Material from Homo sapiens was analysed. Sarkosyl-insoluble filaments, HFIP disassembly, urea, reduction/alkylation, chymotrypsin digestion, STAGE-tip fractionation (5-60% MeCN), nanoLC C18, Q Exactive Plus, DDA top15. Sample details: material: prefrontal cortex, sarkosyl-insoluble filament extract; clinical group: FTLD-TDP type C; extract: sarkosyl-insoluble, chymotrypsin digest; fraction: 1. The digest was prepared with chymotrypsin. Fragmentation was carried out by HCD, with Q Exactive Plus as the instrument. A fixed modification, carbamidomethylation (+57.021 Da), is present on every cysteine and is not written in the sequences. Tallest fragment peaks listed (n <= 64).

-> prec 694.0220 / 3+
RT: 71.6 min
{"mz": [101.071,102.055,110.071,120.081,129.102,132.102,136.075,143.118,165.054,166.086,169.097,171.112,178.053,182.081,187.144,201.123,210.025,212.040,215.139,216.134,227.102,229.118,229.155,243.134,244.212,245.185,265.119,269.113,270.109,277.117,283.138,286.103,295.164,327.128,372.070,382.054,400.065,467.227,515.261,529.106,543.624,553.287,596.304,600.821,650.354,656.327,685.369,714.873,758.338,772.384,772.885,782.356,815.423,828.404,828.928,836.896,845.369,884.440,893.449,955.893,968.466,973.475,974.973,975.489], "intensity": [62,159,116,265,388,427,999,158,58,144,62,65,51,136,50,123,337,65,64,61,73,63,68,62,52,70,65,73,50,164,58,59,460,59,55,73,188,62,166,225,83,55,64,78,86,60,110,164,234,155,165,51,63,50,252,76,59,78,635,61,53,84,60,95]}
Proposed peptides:
1. SAREAQDSKKVVEDIEYL [secure]
Modified residues: none
Theoretical neutral mass: 2079.0484 Da
Bonds covered: 11 of 17
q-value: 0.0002
Peaks accounted for: imm. Q (101.071); imm. E (102.055); y1 (132.102); imm. Y (136.075); int. VE-CO (201.123); int. IE-CO (215.139); int. SK (216.134); int. VE (229.118); int. IE (243.134); y2 (295.164); b5 (515.261); b11^2+ (600.821); b12^2+ (650.354); b13^2+ (714.873); b7 (758.338); b14^2+ (772.384); b14^2+ M+1 (772.885); b15^2+ (828.928); b8 (845.369); b16-H2O^2+ (884.440); b16^2+ (893.449); b9 (973.475); b17^2+ (974.973)